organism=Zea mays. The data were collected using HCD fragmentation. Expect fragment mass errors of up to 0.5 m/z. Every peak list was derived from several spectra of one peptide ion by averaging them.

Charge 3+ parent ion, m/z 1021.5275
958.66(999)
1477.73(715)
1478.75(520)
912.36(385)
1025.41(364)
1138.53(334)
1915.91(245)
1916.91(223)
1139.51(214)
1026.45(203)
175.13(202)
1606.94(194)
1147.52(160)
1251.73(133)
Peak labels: [(175.13, "y1 +R"), (912.36, "y8"), (1025.41, "y9 +L"), (1138.53, "y10 +L"), (1251.73, "y11 +I"), (1477.73, "y13 +PE"), (1606.94, "y14 +E"), (1915.91, "y17 +PIV"), (958.66, "y17^2"), (1147.52, "b11"), (1026.45, "y9 M+1"), (1139.51, "y10 M+1"), (1478.75, "y13 M+1"), (1916.91, "y17 M+1")]
Top candidate: YAAISQEN[+0.9840]GLVPIVEPEILLDGEHGIER 80%; or YAAISQ[+0.9840]ENGLVPIVEPEILLDGEHGIER 10%